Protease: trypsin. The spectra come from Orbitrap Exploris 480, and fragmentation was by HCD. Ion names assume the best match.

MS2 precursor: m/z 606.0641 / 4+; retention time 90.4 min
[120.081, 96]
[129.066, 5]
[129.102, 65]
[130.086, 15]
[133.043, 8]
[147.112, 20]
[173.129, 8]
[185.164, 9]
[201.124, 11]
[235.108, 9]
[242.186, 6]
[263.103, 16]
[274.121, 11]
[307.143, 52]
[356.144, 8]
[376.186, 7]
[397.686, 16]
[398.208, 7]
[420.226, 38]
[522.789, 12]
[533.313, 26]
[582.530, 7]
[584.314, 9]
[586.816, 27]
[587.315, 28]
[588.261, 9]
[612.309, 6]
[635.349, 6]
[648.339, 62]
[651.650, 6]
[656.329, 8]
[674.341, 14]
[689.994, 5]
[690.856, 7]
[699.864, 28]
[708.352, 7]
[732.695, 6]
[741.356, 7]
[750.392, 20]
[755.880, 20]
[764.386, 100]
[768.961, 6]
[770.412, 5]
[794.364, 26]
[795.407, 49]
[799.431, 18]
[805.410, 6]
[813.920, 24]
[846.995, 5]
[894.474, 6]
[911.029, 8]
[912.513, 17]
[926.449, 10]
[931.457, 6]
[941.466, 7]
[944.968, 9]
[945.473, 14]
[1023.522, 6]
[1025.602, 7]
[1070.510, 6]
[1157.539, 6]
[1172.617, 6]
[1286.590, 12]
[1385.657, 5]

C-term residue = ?
It is lysine (K).

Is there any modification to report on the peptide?
Yes. To report: carbamidomethylation on C19.

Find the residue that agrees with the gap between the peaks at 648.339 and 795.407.
The two peaks differ by 147.068; this matches phenylalanine (F), residue mass 147.068.

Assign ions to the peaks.
imm F	120.081
y(1)-18	129.102
y(1)-17	130.086
imm C(cam)	133.043
y(1)	147.112
internal LS-28	173.129
internal LS	201.124
internal FD-28	235.108
b(2)	242.186
internal FD	263.103
internal IC(cam)	274.121
y(2)	307.143
internal PEE	356.144
internal EVF	376.186
y(6)^2	398.208
y(3)	420.226
b(9)^2	522.789
y(4)	533.313
b(10)^2	586.816
b(10)^2 iso1	587.315
y(15)^3	612.309
b(11)^2	635.349
y(5)	648.339
b(6)-18	656.329
b(6)	674.341
b(12)-18^2	690.856
b(12)^2	699.864
b(13)-17^2	755.880
b(13)^2	764.386
y(6)	795.407
b(14)-17^2	805.410
b(14)^2	813.920
y(7)	894.474
b(16)^2	944.968
b(16)^2 iso1	945.473
y(8)	1023.522
b(10)	1172.617

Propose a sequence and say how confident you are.
KLSEESLTRQPEEVFDIIC(cam)K, confident

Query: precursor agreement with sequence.
A theoretical m/z of 606.0637 puts the error at +0.6 ppm.

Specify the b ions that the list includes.
b2, b6, b9, b10, b11, b12, b13, b14 and b16.

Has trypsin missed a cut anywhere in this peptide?
2, namely after K1 and R9.